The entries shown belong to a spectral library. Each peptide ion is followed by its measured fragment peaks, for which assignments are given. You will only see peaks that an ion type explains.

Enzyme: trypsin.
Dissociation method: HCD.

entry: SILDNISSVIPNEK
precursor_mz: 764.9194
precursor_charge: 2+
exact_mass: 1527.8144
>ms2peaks
173.129[74] a2
201.123[52] b2
258.145[25] y2-H2O
314.210[7] b3
343.162[18] internal LDN
390.197[8] y3
470.225[8] y4-NH3
487.252[100] y4
525.268[13] b5-H2O
526.252[11] b5-NH3
600.339[13] y5
638.355[9] b6-H2O
656.361[8] b6
873.478[31] y8
986.542[7] y9
1100.606[9] y10
1215.622[9] y11
Probability: 0.99

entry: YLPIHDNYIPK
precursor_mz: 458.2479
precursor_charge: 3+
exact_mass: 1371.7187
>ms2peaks
147.113[31] y1
226.155[19] y2-H2O
244.166[100] y2
249.160[96] a2
277.155[10] b2
348.205[5] internal PIH
366.198[4] y9+++
391.201[3] internal NYI
393.142[4] internal DNY
443.725[25] y7++
463.230[5] internal PIHD
500.272[7] y8++
502.301[4] y4-H2O
530.201[14] internal HDNY
548.796[15] y9++
577.276[7] internal PIHDN
740.340[31] internal PIHDNY
749.381[6] y6
825.425[6] a7
853.423[21] b7
886.444[14] y7
Probability: 0.99

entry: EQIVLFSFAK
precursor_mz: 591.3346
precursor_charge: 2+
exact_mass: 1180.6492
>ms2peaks
129.102[77] y1-H2O
130.087[22] y1-NH3
147.114[44] y1
185.166[22] internal IV-CO
200.140[8] y2-H2O
201.125[11] y2-NH3
213.160[26] internal IV
218.150[26] y2
235.108[8] internal FS
240.099[87] b2-H2O
241.083[15] b2-NH3
258.110[63] b2
326.243[8] internal IVL
348.192[12] y3-NH3
353.182[58] b3-H2O
365.221[20] y3
371.194[19] b3
447.261[6] internal VLFS
452.250[51] y4
599.322[62] y5
712.406[100] y6
811.473[83] y7
924.563[49] y8
Probability: 0.99

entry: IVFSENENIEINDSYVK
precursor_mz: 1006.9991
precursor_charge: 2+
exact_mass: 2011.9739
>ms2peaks
185.165[100] a2
207.114[8] internal FS-CO
213.160[100] b2
217.098[10] internal FS-H2O
226.083[8] internal EN-H2O
230.077[3] internal ND
235.108[17] internal FS
243.136[4] internal IE
244.093[17] internal EN
246.182[15] y2
299.100[3] internal NDS-H2O
316.167[6] internal VFS-H2O
317.112[4] internal NDS
331.126[8] internal SEN
334.176[3] internal VFS
346.141[17] internal FSE-H2O
357.177[8] internal ENI
358.136[7] internal NEN
360.228[14] b3
364.151[7] internal FSE
409.246[12] y3
429.248[8] b4-H2O
447.259[7] b4
478.195[8] internal FSEN
480.174[4] internal NDSY
496.278[34] y4
558.295[7] b5-H2O
611.305[17] y5
708.319[8] y6-NH3
725.348[68] y6
802.369[4] b7-NH3
819.383[9] b7
838.433[46] y7
915.414[4] b8-H2O
916.405[6] b8-NH3
933.431[5] b8
949.461[10] y8-H2O
950.459[11] y16++
967.476[96] y8
1080.561[35] y9
1194.605[54] y10
1305.620[9] y11-H2O
1323.644[24] y11
1420.662[7] y12-NH3
1437.687[40] y12
1549.706[9] y13-NH3
1566.718[18] y13
1636.727[5] y14-NH3
1653.778[31] y14
1783.802[6] y15-NH3
Probability: 0.99

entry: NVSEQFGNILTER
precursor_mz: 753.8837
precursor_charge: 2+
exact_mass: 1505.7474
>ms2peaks
175.119[23] y1
186.124[100] a2
189.088[6] internal SE-CO
197.092[4] b2-NH3
199.071[4] internal SE-H2O
200.140[56] internal NI-CO
214.119[38] b2
217.083[11] internal SE
228.135[27] internal NI
283.141[11] b3-H2O
301.151[9] b3
304.163[4] y2
327.133[5] internal SEQ-H2O
345.142[9] internal SEQ
405.211[13] y3
412.183[4] b4-H2O
501.267[3] y4-NH3
518.294[17] y4
530.281[6] y9-H2O++
631.382[5] y5
745.426[7] y6
802.443[43] y7
949.514[42] y8
1060.540[9] y9-NH3
1077.566[28] y9
1206.608[19] y10
1276.619[6] y11-NH3
1293.645[61] y11
Probability: 0.99